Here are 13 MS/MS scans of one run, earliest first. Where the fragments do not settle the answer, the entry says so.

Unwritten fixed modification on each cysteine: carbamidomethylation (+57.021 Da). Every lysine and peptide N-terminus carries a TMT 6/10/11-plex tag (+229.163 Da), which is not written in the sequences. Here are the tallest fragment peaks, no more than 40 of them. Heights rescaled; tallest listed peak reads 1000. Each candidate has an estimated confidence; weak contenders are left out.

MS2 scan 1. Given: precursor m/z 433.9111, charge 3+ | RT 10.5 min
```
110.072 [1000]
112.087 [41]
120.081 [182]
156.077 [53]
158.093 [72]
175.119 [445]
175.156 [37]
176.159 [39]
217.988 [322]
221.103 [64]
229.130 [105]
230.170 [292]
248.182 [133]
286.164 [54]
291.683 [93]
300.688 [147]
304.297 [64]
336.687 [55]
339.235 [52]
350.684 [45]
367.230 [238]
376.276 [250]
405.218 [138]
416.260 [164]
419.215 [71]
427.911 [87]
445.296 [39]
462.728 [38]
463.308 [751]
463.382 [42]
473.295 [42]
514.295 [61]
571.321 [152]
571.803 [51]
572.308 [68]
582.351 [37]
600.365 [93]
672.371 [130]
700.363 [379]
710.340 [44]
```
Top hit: HFGEHSK
Est. probability: 0.98
Runners-up: none found
Matched intensity: 68%
Observed mass: 1298.711 Da
Order not shown by the fragments: none
Fragment annotation:
| m/z | ion |
|---|---|
| 110.072 | immonium H |
| 120.081 | immonium F |
| 230.170 | whole tag |
| 286.164 | b3++ |
| 291.683 | y3-H2O++ |
| 300.688 | y3++ |
| 339.235 | a1 |
| 350.684 | b4++ |
| 367.230 | b1 |
| 376.276 | y1 |
| 419.215 | b5++ |
| 427.911 | p-H2O+++ |
| 445.296 | y2-H2O |
| 462.728 | b6++ |
| 463.308 | y2 |
| 514.295 | b2 |
| 571.321 | b3 |
| 582.351 | y3-H2O |
| 600.365 | y3 |
| 672.371 | a4 |
| 700.363 | b4 |

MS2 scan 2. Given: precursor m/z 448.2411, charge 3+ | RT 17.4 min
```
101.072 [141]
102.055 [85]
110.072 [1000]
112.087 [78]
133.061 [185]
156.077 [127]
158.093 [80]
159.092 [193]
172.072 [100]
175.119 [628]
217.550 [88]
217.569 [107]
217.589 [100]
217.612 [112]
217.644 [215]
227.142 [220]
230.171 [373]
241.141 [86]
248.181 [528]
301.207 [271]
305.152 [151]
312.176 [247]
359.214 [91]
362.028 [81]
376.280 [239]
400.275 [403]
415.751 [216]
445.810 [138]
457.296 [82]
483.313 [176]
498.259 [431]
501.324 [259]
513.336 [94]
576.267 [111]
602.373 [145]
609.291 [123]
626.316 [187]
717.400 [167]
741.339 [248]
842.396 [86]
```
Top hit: AVTTN(deam)QWHR
Est. probability: 0.99
Runners-up: none found
Matched intensity: 64%
Organism: Rattus norvegicus
Observed mass: 1341.701 Da
Order not shown by the fragments: none
Fragment annotation:
| m/z | ion |
|---|---|
| 101.072 | immonium Q |
| 110.072 | immonium H |
| 112.087 | immonium R-NH3 |
| 158.093 | y1-NH3 |
| 159.092 | immonium W |
| 175.119 | y1 |
| 230.171 | whole tag |
| 301.207 | b1 |
| 305.152 | y4-NH3++ |
| 312.176 | y2 |
| 400.275 | b2 |
| 483.313 | b3-H2O |
| 498.259 | y3 |
| 501.324 | b3 |
| 602.373 | b4 |
| 609.291 | y4-NH3 |
| 626.316 | y4 |
| 717.400 | b5 |
| 741.339 | y5 |
| 842.396 | y6 |

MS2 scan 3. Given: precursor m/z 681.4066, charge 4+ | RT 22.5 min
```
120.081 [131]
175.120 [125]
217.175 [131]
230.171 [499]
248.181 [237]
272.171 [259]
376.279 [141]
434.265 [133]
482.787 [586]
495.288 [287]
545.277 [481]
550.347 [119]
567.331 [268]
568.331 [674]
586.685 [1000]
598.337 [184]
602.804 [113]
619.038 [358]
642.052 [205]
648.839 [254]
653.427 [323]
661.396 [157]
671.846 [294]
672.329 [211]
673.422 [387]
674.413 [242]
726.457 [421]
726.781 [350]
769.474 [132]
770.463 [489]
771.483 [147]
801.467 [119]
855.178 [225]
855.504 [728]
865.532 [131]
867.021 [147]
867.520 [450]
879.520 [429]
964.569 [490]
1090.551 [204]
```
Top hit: EADSKPVSQKPPPPAEK as its M+1 isotope
Est. probability: 0.90
Runners-up: none found
Matched intensity: 49%
Organism: Rattus norvegicus
Observed mass: 2721.597 Da (M+1 peak)
Order not shown by the fragments: E1-D3, S4-K5, P6-K10, P13-E16
Fragment annotation:
| m/z | ion |
|---|---|
| 230.171 | whole tag |
| 376.279 | y1 |
| 434.265 | y6++ |
| 482.787 | y7++ |
| 495.288 | b5++ |
| 545.277 | b3 |
| 586.685 | b10+++ |
| 619.038 | b11+++ |
| 726.457 | y14+++ |
| 769.474 | int. PVSQK |
| 770.463 | y5 |
| 867.021 | y12++ |
| 867.520 | y6 |
| 879.520 | b10++ |
| 964.569 | y7 |

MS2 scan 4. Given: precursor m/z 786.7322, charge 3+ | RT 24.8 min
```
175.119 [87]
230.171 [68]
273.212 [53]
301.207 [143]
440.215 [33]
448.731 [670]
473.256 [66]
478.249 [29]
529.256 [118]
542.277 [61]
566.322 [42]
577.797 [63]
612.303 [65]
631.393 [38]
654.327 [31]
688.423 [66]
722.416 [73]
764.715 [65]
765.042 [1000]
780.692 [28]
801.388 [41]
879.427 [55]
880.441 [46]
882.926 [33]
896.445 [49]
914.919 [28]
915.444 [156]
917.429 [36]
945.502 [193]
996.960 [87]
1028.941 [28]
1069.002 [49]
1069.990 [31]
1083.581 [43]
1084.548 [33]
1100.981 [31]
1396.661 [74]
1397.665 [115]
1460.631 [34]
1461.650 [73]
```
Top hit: AHQ(deam)PYGAQACVPCGPGTK
Est. probability: 0.35
Runners-up: AHQPYGAQ(deam)ACVPCGPGTK 0.30
Positional isomers that this scan does not fully resolve.
Observed mass: 2357.175 Da
Fragment annotation, assuming the first:
| m/z | ion |
|---|---|
| 230.171 | whole tag |
| 273.212 | a1 |
| 301.207 | b1 |
| 473.256 | y7++ |
| 478.249 | b7++ |
| 542.277 | b8++ |
| 577.797 | b9++ |
| 631.393 | y4 |
| 688.423 | y5 |
| 896.445 | y15++ |
| 945.502 | y7 |
| 1396.661 | b11-NH3 |
| 1397.665 | b11-NH3 M+1 |

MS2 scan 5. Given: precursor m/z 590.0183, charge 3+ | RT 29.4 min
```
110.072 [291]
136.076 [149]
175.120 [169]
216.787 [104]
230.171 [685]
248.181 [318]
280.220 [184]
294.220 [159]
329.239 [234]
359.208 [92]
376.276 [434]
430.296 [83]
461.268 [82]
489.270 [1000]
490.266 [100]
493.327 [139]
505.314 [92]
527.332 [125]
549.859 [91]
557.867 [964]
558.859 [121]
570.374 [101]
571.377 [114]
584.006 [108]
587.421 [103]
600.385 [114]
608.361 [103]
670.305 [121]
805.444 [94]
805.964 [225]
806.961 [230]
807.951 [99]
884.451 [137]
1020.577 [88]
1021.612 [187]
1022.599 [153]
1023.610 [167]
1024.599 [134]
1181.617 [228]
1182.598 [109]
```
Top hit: KPTVTLTYGSSR
Est. probability: 0.99
Runners-up: none found
Matched intensity: 27%
Organism: Rattus norvegicus
Observed mass: 1767.033 Da
Order not shown by the fragments: P2-V4, Y8-S11
Fragment annotation:
| m/z | ion |
|---|---|
| 136.076 | immonium Y |
| 175.120 | y1 |
| 230.171 | whole tag |
| 294.220 | b1++ |
| 493.327 | b5++ |
| 549.859 | b6++ |
| 584.006 | p-H2O+++ |
| 587.421 | b1 |
| 600.385 | b7++ |
| 670.305 | y6 |
| 884.451 | y8 |
| 1181.617 | y11 |

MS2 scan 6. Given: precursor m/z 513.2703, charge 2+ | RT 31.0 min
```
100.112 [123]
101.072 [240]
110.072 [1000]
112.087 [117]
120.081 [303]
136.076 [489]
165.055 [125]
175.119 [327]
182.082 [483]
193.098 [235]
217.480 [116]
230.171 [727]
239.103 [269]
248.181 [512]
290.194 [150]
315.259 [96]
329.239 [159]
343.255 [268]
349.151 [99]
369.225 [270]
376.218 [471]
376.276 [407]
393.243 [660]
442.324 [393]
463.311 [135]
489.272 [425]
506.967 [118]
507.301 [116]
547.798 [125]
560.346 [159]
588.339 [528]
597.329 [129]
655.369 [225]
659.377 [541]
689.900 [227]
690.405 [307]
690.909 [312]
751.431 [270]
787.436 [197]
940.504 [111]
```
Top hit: VCVAQGY
Est. probability: 0.99
Runners-up: none found
Matched intensity: 36%
Organism: Rattus norvegicus
Observed mass: 1024.526 Da
Order not shown by the fragments: none
Fragment annotation:
| m/z | ion |
|---|---|
| 101.072 | immonium Q |
| 136.076 | immonium Y |
| 182.082 | y1 |
| 230.171 | whole tag |
| 239.103 | y2 |
| 329.239 | b1 |
| 349.151 | y3-H2O |
| 489.272 | b2 |
| 560.346 | a3 |
| 588.339 | b3 |
| 659.377 | b4 |
| 787.436 | b5 |

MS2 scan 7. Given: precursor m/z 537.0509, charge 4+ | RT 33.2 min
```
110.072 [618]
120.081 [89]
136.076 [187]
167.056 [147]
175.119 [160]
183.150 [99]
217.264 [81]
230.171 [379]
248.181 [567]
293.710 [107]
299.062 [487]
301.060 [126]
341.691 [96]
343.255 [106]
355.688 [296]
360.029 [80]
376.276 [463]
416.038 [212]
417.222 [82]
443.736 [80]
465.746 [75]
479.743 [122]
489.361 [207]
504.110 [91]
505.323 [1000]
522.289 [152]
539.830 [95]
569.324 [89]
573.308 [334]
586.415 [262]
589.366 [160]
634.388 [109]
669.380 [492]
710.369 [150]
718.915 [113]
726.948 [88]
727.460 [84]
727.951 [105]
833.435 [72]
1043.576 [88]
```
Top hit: TTHYTPIPCGSNPLK as its M+1 isotope
Est. probability: 0.90
Runners-up: none found
Matched intensity: 33%
Organism: Rattus norvegicus
Observed mass: 2144.174 Da (M+1 peak)
Order not shown by the fragments: T1-H3, Y4-T5, P8-N12
Fragment annotation:
| m/z | ion |
|---|---|
| 110.072 | immonium H |
| 136.076 | immonium Y |
| 230.171 | whole tag |
| 293.710 | y3++ |
| 376.276 | y1 |
| 417.222 | b5++ |
| 465.746 | b6++ |
| 489.361 | y2 |
| 522.289 | b7++ |
| 569.324 | b3 |
| 586.415 | y3 |
| 833.435 | b5 |
| 1043.576 | b7 |

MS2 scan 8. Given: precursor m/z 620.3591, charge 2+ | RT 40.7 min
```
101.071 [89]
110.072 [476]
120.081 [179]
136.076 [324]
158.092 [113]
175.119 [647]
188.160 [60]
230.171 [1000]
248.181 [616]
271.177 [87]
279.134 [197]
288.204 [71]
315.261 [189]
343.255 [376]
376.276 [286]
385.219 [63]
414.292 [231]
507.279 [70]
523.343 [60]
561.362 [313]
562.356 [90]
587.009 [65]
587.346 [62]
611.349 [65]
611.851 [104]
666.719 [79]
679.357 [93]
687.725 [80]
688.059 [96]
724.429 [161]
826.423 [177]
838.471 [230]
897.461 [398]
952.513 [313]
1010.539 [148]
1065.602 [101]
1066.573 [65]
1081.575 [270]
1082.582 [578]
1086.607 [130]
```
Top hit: LAFYNNIR
Est. probability: 0.99
Runners-up: none found
Matched intensity: 60%
Organism: Rattus norvegicus
Observed mass: 1238.704 Da
Order not shown by the fragments: none
Fragment annotation:
| m/z | ion |
|---|---|
| 120.081 | immonium F |
| 136.076 | immonium Y |
| 158.092 | y1-NH3 |
| 175.119 | y1 |
| 230.171 | whole tag |
| 271.177 | y2-NH3 |
| 288.204 | y2 |
| 315.261 | a1 |
| 343.255 | b1 |
| 385.219 | y3-NH3 |
| 414.292 | b2 |
| 561.362 | b3 |
| 611.349 | p-H2O++ |
| 611.851 | p-NH3++ |
| 679.357 | y5 |
| 724.429 | b4 |
| 826.423 | y6 |
| 838.471 | b5 |
| 897.461 | y7 |
| 952.513 | b6 |
| 1065.602 | b7 |

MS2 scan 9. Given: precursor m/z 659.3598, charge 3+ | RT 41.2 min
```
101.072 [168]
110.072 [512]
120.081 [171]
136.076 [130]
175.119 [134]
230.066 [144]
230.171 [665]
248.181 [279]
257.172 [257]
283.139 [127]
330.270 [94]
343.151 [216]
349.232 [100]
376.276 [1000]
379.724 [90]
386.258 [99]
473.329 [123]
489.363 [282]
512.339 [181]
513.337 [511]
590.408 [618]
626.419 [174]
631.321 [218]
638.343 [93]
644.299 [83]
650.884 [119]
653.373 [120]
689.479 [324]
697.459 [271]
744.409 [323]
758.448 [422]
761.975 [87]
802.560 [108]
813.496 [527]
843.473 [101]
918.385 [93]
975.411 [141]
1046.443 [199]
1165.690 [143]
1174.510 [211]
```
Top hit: SGDAAIVEM(ox)VPGKPM
Est. probability: 0.50
Runners-up: none found
Observed mass: 1975.058 Da
Fragment annotation:
| m/z | ion |
|---|---|
| 230.171 | whole tag |
| 379.724 | y5++ |
| 631.321 | b5 |
| 744.409 | b6 |
| 758.448 | y5 |
| 843.473 | b7 |

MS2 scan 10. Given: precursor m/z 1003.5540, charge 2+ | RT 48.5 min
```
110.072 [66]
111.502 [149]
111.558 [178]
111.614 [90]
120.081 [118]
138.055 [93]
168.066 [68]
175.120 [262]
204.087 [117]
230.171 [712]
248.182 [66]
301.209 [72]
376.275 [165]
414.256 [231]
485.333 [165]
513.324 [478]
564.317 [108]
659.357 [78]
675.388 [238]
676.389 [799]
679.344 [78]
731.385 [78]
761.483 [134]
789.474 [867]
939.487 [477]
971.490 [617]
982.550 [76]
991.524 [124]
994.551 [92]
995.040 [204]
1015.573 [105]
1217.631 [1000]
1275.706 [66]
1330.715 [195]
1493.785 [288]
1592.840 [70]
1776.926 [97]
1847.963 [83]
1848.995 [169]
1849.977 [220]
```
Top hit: PSVYIPEFIAANQTAR
Est. probability: 0.90
Runners-up: none found
Matched intensity: 64%
Organism: Rattus norvegicus
Observed mass: 2005.093 Da
Order not shown by the fragments: P1-S2, P6-E7, F8-I9, A10-A15
Fragment annotation:
| m/z | ion |
|---|---|
| 120.081 | immonium F |
| 175.120 | y1 |
| 230.171 | whole tag |
| 414.256 | b2 |
| 485.333 | a3 |
| 513.324 | b3 |
| 676.389 | b4 |
| 731.385 | y7 |
| 761.483 | a5 |
| 789.474 | b5 |
| 991.524 | y9 |
| 994.551 | p-H2O++ |
| 995.040 | p-NH3++ |
| 1015.573 | b7 |
| 1217.631 | y11 |
| 1330.715 | y12 |
| 1493.785 | y13 |
| 1592.840 | y14 |

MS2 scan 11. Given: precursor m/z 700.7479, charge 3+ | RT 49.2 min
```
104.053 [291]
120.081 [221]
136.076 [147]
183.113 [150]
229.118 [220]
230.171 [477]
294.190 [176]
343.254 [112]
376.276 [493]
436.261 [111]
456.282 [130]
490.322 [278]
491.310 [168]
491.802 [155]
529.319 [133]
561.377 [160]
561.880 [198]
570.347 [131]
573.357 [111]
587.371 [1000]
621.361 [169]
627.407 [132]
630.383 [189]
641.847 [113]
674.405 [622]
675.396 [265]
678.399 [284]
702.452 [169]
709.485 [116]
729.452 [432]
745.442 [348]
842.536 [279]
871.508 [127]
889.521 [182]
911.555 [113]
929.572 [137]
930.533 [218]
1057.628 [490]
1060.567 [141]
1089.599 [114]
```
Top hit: PFVGVLSAGINAASPNK
Est. probability: 0.99
Runners-up: none found
Matched intensity: 59%
Organism: Escherichia coli
Observed mass: 2099.222 Da
Order not shown by the fragments: P1-V3, A8-G9, I10-A12
Fragment annotation:
| m/z | ion |
|---|---|
| 120.081 | immonium F |
| 230.171 | whole tag |
| 294.190 | y3++ |
| 376.276 | y1 |
| 456.282 | b2-H2O |
| 490.322 | y2 |
| 570.347 | y3-NH3 |
| 573.357 | b3 |
| 587.371 | y3 |
| 630.383 | b4 |
| 674.405 | y4 |
| 729.452 | b5 |
| 745.442 | y5 |
| 842.536 | b6 |
| 911.555 | b7-H2O |
| 929.572 | b7 |
| 1057.628 | b9 |

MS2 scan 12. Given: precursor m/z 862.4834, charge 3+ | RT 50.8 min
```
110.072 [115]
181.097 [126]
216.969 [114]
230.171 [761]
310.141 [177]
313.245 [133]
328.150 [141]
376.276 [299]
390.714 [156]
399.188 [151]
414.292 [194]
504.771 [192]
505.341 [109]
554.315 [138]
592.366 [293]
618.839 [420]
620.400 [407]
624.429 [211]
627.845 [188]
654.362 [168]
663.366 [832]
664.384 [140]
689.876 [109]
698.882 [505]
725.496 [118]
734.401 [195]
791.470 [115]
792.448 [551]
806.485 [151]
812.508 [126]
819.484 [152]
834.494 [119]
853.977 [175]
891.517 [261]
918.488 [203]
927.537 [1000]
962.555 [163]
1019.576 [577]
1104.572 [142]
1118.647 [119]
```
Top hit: LAPITSDPTEAAAVGAVEAS(-h2o)FK
Est. probability: 0.35
Runners-up: none found
Observed mass: 2584.428 Da
Fragment annotation:
| m/z | ion |
|---|---|
| 230.171 | whole tag |
| 310.141 | int. PTE-H2O |
| 328.150 | int. PTE |
| 376.276 | y1 |
| 399.188 | int. PTEA |
| 414.292 | b2 |
| 592.366 | y3 |
| 624.429 | b4 |
| 792.448 | y5 |
| 812.508 | b6 |
| 891.517 | y6 |
| 927.537 | b7 |
| 962.555 | y7 |
| 1019.576 | y8 |
| 1118.647 | y9 |

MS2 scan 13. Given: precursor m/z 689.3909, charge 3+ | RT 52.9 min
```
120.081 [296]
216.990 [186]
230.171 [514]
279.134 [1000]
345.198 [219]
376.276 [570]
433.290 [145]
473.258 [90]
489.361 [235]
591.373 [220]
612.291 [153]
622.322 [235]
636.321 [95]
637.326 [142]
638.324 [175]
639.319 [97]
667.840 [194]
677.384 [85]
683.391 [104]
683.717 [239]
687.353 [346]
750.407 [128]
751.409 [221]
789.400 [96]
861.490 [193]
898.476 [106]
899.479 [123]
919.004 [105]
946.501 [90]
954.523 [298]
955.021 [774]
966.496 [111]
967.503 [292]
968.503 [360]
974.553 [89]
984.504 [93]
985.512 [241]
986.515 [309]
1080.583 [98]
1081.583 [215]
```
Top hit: DQVDSAVQELLQLK, carrying a sodium ion in place of a proton (+21.982 Da) at an undetermined site
Est. probability: 0.40
Runners-up: none found
Observed mass: 2065.151 Da
Fragment annotation:
| m/z | ion |
|---|---|
| 230.171 | whole tag |
| 345.198 | b1 |
| 376.276 | y1 |
| 473.258 | b2 |
| 489.361 | y2 |
| 683.391 | p-H2O+++ |
| 683.717 | p-NH3+++ |
| 687.353 | b4 |
| 861.490 | y13++ |

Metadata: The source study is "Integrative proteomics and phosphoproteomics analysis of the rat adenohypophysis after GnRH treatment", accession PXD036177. Species of origin: Rattus norvegicus. Sample details: material: adenohypophysis; multiplexed conditions: negative control and GnRH (gonadorelin) treated. Peptides were produced with trypsin as the protease. Note that the data were acquired on Q Exactive HF with HCD fragmentation.